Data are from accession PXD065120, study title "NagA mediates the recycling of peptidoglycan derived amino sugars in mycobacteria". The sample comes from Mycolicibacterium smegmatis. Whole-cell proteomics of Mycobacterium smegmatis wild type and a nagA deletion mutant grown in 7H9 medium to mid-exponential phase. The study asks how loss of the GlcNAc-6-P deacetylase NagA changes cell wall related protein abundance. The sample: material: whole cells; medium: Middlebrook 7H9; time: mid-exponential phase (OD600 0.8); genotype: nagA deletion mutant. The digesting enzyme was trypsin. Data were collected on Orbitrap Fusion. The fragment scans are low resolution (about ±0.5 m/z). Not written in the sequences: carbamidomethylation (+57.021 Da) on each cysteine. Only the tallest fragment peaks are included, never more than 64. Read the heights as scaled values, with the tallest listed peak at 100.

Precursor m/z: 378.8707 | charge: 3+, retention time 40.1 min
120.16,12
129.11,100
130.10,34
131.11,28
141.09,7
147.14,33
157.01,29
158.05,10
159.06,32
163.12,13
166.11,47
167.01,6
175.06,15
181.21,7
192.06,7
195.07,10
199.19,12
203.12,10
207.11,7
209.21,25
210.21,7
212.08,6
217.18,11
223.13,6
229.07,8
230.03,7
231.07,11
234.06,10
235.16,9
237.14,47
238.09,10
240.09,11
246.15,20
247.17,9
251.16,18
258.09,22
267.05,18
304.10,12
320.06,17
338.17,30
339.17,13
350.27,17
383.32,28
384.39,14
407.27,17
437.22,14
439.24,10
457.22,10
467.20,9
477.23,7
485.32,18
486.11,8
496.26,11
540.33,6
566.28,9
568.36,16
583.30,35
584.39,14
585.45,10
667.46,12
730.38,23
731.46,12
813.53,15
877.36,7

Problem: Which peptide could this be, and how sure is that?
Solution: TGVM(ox)FSLHVK
Confidence: 99%

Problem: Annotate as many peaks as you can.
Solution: 120.16 (imm F); 129.11 (y1-H2O); 141.09 (b2-H2O); 147.14 (y1); 159.06 (b2); 192.06 (y3^2); 240.09 (b3-H2O); 246.15 (y2); 258.09 (b3); 320.06 (b6^2); 383.32 (y3); 439.24 (y7^2); 496.26 (y4); 566.28 (y5-NH3); 583.30 (y5); 584.39 (y5 M+1); 730.38 (y6); 731.46 (y6 M+1); 877.36 (y7)